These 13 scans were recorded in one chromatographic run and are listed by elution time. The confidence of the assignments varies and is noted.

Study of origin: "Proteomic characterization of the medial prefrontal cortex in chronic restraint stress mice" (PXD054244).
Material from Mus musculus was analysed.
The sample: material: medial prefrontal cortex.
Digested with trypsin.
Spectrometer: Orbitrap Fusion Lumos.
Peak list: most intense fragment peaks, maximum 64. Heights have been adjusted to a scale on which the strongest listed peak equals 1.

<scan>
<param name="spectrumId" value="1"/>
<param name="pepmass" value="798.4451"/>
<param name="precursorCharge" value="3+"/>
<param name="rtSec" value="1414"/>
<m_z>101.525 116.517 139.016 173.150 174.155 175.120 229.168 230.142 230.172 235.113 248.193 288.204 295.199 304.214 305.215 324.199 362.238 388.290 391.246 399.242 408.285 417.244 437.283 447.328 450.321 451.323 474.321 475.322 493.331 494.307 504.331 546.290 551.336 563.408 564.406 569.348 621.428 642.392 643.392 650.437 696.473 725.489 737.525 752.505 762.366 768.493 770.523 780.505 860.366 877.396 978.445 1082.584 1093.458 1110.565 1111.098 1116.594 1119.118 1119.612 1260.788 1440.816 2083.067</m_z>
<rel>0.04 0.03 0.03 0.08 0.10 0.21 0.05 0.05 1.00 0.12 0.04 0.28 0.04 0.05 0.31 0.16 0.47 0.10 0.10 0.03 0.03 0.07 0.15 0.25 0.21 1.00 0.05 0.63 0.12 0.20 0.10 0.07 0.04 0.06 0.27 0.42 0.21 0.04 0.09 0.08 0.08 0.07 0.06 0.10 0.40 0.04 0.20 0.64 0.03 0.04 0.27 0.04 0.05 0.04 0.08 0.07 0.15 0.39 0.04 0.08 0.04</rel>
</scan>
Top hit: [+304.2071]-K[+304.2071]MK[+304.2071]DTDSEEEIR
Probability correct: 90%
Alternative assignments: none
Modifications: a TMTpro tag on the N-terminus, a TMTpro tag on K1 and a TMTpro tag on K3
Monoisotopic mass: 2392.3090 Da
Bond coverage: 9 of 11
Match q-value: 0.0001
Observed mass: 2392.313 Da
Fragment assignments:
175.120	y(1)
288.204	y(2)
417.244	y(3)
546.290	y(4)
762.366	y(6)
877.396	y(7)
978.445	y(8)
1093.458	y(9)
737.525	b(1)
399.242	y(3)-H2O
860.366	y(7)-NH3
305.215	tag ion

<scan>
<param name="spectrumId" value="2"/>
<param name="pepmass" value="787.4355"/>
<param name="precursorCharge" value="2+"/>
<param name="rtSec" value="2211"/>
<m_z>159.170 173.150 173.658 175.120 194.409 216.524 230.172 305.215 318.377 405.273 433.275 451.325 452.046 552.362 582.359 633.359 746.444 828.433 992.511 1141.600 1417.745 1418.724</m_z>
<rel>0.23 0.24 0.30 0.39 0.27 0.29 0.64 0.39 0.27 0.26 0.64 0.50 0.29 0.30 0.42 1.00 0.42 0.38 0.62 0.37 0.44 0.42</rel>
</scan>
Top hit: [+304.2071]-QAEIMDMK[+304.2071]
Probability correct: 99%
Alternative assignments: none
Modifications: a TMTpro tag on the N-terminus and a TMTpro tag on K8
Monoisotopic mass: 1572.8501 Da
Bond coverage: 5 of 7
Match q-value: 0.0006
Species: Mus musculus
Observed mass: 1572.856 Da
Fragment assignments:
451.325	y(1)
582.359	y(2)
828.433	y(4)
1141.600	y(7)
433.275	b(1)
633.359	b(3)
746.444	b(4)
992.511	b(6)
305.215	tag ion

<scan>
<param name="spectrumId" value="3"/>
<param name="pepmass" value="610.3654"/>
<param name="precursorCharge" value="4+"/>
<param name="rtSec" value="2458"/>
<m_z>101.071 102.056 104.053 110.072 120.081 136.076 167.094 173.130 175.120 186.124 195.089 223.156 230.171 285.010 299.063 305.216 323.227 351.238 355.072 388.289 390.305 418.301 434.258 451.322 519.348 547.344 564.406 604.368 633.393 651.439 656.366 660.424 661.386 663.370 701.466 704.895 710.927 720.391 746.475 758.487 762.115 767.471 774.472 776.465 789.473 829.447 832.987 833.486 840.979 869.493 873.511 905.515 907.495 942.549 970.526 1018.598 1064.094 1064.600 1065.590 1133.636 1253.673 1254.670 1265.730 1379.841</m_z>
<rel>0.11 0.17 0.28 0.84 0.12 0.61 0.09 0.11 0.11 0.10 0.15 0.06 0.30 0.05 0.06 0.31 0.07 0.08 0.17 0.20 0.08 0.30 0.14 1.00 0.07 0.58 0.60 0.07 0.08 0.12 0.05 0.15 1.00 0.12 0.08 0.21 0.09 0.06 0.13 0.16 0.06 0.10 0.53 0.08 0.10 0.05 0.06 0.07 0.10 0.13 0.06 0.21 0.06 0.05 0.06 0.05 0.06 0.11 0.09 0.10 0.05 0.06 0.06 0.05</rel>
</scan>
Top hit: [+304.2071]-LENLMLDK[+304.2071]DGHIK[+304.2071]
Probability correct: 99%
Alternative assignments: none
Modifications: a TMTpro tag on the N-terminus, a TMTpro tag on K8 and a TMTpro tag on K13
Monoisotopic mass: 2437.4185 Da
Bond coverage: 11 of 12
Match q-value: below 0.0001
Observed mass: 2437.432 Da
Fragment assignments:
451.322	y(1)
564.406	y(2)
701.466	y(3)
351.238	y(3)++
758.487	y(4)
873.511	y(5)
710.927	y(7)++
767.471	y(8)++
832.987	y(9)++
418.301	b(1)
547.344	b(2)
661.386	b(3)
774.472	b(4)
905.515	b(5)
1018.598	b(6)
840.979	b(9)++
869.493	b(10)++
390.305	a(1)
519.348	a(2)
633.393	a(3)
746.475	a(4)
167.094	internal GH-CO
195.089	internal GH
663.370	internal DK[+304.2071]D
720.391	internal DK[+304.2071]DG
102.056	Imm-E
104.053	Imm-M
110.072	Imm-H
305.216	tag ion
833.486	y(9)++ isotope

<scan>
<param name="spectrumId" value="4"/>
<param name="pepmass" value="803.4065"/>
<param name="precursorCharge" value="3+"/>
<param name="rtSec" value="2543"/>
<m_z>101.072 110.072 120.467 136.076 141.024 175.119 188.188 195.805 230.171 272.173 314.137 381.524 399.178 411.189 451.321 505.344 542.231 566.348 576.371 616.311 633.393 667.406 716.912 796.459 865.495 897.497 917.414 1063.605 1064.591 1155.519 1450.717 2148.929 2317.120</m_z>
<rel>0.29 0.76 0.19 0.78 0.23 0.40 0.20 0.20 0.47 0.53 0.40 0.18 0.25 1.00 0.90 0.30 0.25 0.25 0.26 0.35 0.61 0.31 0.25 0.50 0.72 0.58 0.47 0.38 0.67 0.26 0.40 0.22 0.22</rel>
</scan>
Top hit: [+304.2071]-SLAGYTPVNHFWDQSEPR
Probability correct: 90%
Alternative assignments: none
Modifications: a TMTpro tag on the N-terminus
Monoisotopic mass: 2407.1881 Da
Bond coverage: 8 of 17
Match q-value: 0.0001
Species: Mus musculus
Observed mass: 2407.198 Da
Fragment assignments:
175.119	y(1)
272.173	y(2)
616.311	y(5)
917.414	y(7)
576.371	b(3)
633.393	b(4)
796.459	b(5)
897.497	b(6)
314.137	internal SEP
399.178	internal NHF
101.072	Imm-Q
110.072	Imm-H
136.076	Imm-Y

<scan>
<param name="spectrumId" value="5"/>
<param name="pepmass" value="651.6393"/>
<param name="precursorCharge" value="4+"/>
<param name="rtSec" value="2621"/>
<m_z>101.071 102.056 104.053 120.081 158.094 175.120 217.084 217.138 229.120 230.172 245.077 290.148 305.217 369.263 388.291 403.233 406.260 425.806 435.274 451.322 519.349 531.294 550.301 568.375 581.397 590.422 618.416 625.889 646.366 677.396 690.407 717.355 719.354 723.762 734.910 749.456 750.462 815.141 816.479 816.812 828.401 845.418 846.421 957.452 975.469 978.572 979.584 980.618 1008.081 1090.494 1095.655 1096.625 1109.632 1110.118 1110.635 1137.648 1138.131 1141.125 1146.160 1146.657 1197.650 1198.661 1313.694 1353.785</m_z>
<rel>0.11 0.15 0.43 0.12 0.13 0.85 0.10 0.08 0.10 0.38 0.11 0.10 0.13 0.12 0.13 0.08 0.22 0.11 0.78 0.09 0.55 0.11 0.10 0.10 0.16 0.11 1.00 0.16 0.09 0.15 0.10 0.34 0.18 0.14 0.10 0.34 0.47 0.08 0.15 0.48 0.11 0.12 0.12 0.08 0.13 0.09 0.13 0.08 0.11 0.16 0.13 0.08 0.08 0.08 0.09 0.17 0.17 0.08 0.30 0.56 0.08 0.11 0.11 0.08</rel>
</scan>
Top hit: [+304.2071]-K[+304.2071]IGLDDEEK[+304.2071]LDLFR
Probability correct: 99%
Alternative assignments: none
Modifications: a TMTpro tag on the N-terminus, a TMTpro tag on K1 and a TMTpro tag on K9
Monoisotopic mass: 2602.5152 Da
Bond coverage: 8 of 13
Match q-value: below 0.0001
Species: Mus musculus
Observed mass: 2602.528 Da
Fragment assignments:
175.120	y(1)
435.274	y(3)
550.301	y(4)
1353.785	y(8)
677.396	y(8)++
734.910	y(9)++
369.263	b(1)++
425.806	b(2)++
568.375	b(5)++
625.889	b(6)++
690.407	b(7)++
723.762	b(11)+++
158.094	y(1)-NH3
646.366	y(5)-NH3
102.056	Imm-E
120.081	Imm-F
305.217	tag ion

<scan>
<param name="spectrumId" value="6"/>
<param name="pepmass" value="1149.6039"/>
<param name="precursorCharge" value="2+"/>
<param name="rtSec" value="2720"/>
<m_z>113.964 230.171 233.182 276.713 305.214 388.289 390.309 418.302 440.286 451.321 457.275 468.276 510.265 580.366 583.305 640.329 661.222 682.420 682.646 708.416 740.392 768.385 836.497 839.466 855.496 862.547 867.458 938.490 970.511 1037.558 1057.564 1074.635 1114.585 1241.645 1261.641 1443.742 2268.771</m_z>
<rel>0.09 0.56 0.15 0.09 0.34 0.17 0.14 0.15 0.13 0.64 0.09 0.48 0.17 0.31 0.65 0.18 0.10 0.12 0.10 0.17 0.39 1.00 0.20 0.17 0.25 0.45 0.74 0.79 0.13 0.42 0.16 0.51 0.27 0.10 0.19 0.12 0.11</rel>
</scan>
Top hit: [+304.2071]-YDGQVAVFGSDFQEK[+304.2071]
Probability correct: 99%
Alternative assignments: none
Modifications: a TMTpro tag on the N-terminus and a TMTpro tag on K15
Monoisotopic mass: 2297.1825 Da
Bond coverage: 14 of 14
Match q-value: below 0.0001
Species: Mus musculus
Observed mass: 2297.193 Da
Fragment assignments:
451.321	y(1)
580.366	y(2)
708.416	y(3)
855.496	y(4)
970.511	y(5)
1057.564	y(6)
1114.585	y(7)
1261.641	y(8)
468.276	b(1)
583.305	b(2)
640.329	b(3)
768.385	b(4)
867.458	b(5)
938.490	b(6)
1037.558	b(7)
1241.645	b(9)
440.286	a(1)
740.392	a(4)
305.214	tag ion

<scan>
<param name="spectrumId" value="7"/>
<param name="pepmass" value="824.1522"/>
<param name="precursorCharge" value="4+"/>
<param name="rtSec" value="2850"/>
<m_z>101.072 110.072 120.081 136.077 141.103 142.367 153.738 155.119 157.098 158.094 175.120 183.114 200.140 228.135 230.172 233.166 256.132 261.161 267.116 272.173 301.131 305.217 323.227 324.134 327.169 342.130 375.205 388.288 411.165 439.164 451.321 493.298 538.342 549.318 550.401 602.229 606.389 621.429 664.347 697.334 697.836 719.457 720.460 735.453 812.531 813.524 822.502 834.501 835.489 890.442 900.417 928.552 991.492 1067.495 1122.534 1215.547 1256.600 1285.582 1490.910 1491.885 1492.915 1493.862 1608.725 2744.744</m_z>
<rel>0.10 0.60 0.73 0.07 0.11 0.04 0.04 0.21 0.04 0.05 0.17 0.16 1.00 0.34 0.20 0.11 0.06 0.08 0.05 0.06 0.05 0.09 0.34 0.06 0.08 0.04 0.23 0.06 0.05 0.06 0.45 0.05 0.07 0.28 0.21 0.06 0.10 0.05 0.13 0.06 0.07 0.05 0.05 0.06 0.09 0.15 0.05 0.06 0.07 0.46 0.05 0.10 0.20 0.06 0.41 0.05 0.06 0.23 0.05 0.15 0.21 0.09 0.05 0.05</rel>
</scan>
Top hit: [+304.2071]-NIFLQYASTEVDGEHYMTPEDFVQR
Probability correct: 90%
Alternative assignments: none
Modifications: a TMTpro tag on the N-terminus
Monoisotopic mass: 3292.5671 Da
Bond coverage: 7 of 24
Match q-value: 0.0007
Species: Mus musculus
Observed mass: 3292.580 Da
Fragment assignments:
175.120	y(1)
549.318	y(4)
664.347	y(5)
890.442	y(7)
991.492	y(8)
1122.534	y(9)
1608.725	y(13)
158.094	y(1)-NH3
324.134	internal GEH
342.130	internal PED
375.205	internal FVQ
439.164	internal DGEH
101.072	Imm-Q
110.072	Imm-H
120.081	Imm-F
136.077	Imm-Y
305.217	tag ion

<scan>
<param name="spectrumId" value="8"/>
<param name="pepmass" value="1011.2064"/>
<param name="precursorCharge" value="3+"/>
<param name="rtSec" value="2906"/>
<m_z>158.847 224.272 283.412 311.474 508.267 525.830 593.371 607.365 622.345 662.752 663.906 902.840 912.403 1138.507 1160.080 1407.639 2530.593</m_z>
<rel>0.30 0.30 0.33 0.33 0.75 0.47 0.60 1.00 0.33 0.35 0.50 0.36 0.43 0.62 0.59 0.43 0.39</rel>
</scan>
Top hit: [+304.2071]-K[+304.2071]QNAYIATQGPLPETMGDFWR
Probability correct: 90%
Alternative assignments: none
Modifications: a TMTpro tag on the N-terminus and a TMTpro tag on K1
Monoisotopic mass: 3030.5883 Da
Bond coverage: 6 of 20
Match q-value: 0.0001
Species: Mus musculus
Observed mass: 3030.597 Da
Fragment assignments:
508.267	y(3)
912.403	y(7)
1138.507	y(9)
525.830	b(4)++
607.365	b(5)++
663.906	b(6)++

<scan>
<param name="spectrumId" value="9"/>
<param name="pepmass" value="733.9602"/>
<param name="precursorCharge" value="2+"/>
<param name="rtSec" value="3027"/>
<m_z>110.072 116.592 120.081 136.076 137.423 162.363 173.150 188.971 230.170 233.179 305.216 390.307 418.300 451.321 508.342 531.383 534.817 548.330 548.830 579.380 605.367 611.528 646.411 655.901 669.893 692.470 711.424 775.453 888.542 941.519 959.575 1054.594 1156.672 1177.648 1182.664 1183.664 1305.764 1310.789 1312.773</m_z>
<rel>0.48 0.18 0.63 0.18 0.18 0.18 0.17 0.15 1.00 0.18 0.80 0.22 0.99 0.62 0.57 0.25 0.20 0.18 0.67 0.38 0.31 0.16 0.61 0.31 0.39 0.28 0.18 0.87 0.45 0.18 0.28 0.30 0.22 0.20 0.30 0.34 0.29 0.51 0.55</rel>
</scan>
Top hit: [+304.2071]-LLDELAGK[+304.2071]
Probability correct: 99%
Alternative assignments: none
Modifications: a TMTpro tag on the N-terminus and a TMTpro tag on K8
Monoisotopic mass: 1465.9001 Da
Bond coverage: 7 of 7
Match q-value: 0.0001
Species: Mus musculus
Observed mass: 1465.906 Da
Fragment assignments:
451.321	y(1)
508.342	y(2)
579.380	y(3)
692.470	y(4)
418.300	b(1)
531.383	b(2)
646.411	b(3)
775.453	b(4)
888.542	b(5)
959.575	b(6)
390.307	a(1)
305.216	tag ion

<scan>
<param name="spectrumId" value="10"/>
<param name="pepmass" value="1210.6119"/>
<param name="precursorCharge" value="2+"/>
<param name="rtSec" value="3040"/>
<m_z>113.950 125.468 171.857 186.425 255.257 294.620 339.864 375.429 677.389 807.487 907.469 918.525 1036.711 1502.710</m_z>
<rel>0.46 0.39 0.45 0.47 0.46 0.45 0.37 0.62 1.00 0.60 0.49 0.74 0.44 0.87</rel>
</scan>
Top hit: [+304.2071]-GLSDLQPWPEQMAIAC[+57.0215]GSR
Probability correct: 60%
Alternative assignments: none
Observed mass: 2419.209 Da
Fragment assignments:
1502.710	y(13)
677.389	b(4)
918.525	b(6)

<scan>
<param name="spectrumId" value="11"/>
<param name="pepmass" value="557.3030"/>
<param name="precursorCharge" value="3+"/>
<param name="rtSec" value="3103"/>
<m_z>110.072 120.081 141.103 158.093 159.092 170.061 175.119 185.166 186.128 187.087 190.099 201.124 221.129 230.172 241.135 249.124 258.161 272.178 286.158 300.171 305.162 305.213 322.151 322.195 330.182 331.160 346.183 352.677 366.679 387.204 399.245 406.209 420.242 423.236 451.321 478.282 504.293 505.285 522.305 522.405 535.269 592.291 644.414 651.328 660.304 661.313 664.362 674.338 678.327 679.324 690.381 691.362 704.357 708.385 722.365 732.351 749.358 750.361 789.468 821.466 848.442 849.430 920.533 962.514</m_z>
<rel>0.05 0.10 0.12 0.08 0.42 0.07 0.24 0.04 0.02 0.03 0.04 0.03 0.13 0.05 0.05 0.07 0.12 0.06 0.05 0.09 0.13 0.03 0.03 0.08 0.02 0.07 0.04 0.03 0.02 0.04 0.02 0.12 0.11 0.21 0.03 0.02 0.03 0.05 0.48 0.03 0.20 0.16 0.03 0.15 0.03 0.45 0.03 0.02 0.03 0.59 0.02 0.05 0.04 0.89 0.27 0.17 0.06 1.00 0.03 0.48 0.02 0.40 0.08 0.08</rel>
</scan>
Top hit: [+304.2071]-DDGSAVIWVTFR
Probability correct: 99%
Alternative assignments: none
Modifications: a TMTpro tag on the N-terminus
Monoisotopic mass: 1668.8796 Da
Bond coverage: 10 of 11
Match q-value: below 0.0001
Species: Mus musculus
Observed mass: 1668.887 Da
Fragment assignments:
175.119	y(1)
423.236	y(3)
522.305	y(4)
708.385	y(5)
821.466	y(6)
920.533	y(7)
420.242	b(1)
535.269	b(2)
592.291	b(3)
679.324	b(4)
750.361	b(5)
849.430	b(6)
962.514	b(7)
158.093	y(1)-NH3
305.162	y(2)-NH3
406.209	y(3)-NH3
504.293	y(4)-H2O
691.362	y(5)-NH3
346.183	y(5)-NH3++
661.313	b(4)-H2O
732.351	b(5)-H2O
651.328	a(4)
722.365	a(5)
201.124	internal VT
221.129	internal TF-CO
249.124	internal TF
258.161	internal WV-CO
272.178	internal IW-CO
286.158	internal WV
300.171	internal IW
387.204	internal WVT
120.081	Imm-F
159.092	Imm-W
305.213	tag ion

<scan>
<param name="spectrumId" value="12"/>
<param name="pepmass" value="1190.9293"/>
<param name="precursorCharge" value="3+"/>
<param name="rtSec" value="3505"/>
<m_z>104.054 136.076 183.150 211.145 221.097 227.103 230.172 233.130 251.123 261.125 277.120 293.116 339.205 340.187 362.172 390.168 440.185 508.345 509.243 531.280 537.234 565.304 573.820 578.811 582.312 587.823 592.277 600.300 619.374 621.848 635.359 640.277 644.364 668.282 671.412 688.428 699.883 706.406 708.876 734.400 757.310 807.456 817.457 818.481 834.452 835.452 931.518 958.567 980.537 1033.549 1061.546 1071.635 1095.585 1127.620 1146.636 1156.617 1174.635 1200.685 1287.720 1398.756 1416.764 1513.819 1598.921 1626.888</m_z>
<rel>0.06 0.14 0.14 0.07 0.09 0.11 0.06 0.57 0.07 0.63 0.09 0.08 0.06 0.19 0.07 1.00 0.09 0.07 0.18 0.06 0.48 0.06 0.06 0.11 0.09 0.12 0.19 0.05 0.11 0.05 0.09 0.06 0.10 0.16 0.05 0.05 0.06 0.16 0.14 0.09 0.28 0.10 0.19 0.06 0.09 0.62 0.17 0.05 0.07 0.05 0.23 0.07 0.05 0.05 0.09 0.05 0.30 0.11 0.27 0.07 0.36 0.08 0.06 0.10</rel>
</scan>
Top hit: [+304.2071]-VGNIEYFGM[+15.9949]GGYYGFPLQYYPYYGK[+304.2071]
Probability correct: 90%
Alternative assignments: none
Modifications: a TMTpro tag on the N-terminus, oxidation on M9 and a TMTpro tag on K25
Monoisotopic mass: 3569.7503 Da
Bond coverage: 7 of 24
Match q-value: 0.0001
Species: Mus musculus
Observed mass: 3569.766 Da
Fragment assignments:
508.345	y(2)
671.412	y(3)
834.452	y(4)
931.518	y(5)
688.428	b(4)
980.537	b(6)
1127.620	b(7)
817.457	y(4)-NH3
104.054	Imm-M
136.076	Imm-Y

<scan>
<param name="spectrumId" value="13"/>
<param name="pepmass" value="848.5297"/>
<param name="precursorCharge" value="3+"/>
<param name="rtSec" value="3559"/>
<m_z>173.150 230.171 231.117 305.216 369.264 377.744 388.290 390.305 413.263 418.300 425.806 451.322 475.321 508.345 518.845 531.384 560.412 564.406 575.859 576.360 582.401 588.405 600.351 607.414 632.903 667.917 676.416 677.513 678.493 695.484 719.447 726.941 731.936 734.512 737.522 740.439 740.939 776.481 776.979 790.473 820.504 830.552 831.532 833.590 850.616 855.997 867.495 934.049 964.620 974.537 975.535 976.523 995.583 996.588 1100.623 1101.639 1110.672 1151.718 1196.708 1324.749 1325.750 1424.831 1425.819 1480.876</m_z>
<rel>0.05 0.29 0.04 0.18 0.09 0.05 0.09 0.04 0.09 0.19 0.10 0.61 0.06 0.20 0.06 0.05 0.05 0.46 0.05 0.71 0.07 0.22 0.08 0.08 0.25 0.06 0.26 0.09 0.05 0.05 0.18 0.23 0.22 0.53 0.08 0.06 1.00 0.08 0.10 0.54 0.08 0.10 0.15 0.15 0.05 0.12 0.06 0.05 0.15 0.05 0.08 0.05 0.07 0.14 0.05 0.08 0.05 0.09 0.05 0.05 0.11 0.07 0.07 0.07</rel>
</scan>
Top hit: [+304.2071]-K[+304.2071]LWDISEVMVGILK[+304.2071]
Probability correct: 90%
Alternative assignments: none
Modifications: a TMTpro tag on the N-terminus, a TMTpro tag on K1 and a TMTpro tag on K14
Monoisotopic mass: 2542.5378 Da
Bond coverage: 13 of 13
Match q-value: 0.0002
Species: Mus musculus
Observed mass: 2542.567 Da
Fragment assignments:
451.322	y(1)
564.406	y(2)
734.512	y(4)
833.590	y(5)
964.620	y(6)
737.522	b(1)
369.264	b(1)++
850.616	b(2)
425.806	b(2)++
518.845	b(3)++
1151.718	b(4)
576.360	b(4)++
632.903	b(5)++
676.416	b(6)++
1480.876	b(7)
740.939	b(7)++
790.473	b(8)++
855.997	b(9)++
934.049	b(11)++
731.936	b(7)-H2O++
231.117	internal VM
305.216	tag ion